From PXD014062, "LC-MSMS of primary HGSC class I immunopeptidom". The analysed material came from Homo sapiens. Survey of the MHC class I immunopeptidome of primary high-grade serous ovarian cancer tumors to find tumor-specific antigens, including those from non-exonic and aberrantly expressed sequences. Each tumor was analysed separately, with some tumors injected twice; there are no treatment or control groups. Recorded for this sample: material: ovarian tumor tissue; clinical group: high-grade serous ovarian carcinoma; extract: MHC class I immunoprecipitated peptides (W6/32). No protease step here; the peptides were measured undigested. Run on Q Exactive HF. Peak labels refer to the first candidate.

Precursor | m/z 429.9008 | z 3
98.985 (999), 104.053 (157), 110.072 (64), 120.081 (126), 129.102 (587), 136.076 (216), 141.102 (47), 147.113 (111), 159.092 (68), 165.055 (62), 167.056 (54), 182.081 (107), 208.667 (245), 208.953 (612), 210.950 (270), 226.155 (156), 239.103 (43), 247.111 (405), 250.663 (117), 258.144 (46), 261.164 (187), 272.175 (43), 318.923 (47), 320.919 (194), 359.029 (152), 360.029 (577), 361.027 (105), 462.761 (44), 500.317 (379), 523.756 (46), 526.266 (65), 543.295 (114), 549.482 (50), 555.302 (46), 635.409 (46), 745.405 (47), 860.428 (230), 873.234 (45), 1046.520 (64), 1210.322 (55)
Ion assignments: y1 147.113, y4 500.317, y4^2 250.663, y6 745.405, y7 860.428, y8 1046.520, y8^2 523.756, b4 543.295, y1-H2O 129.102, y2-NH3 258.144, b4-NH3 526.266, imm(M) 104.053, imm(W) 159.092
ID: KLWDMNPKQK (almost certain)
Modifications: none
Chemical formula: C58H94N16O15S
Theoretical neutral mass: 1286.6805 Da
Mass error: +0.0 ppm
Intensity explained: 29%
Backbone bonds with an ion: 5 of 9
Measured neutral mass: 1286.681 Da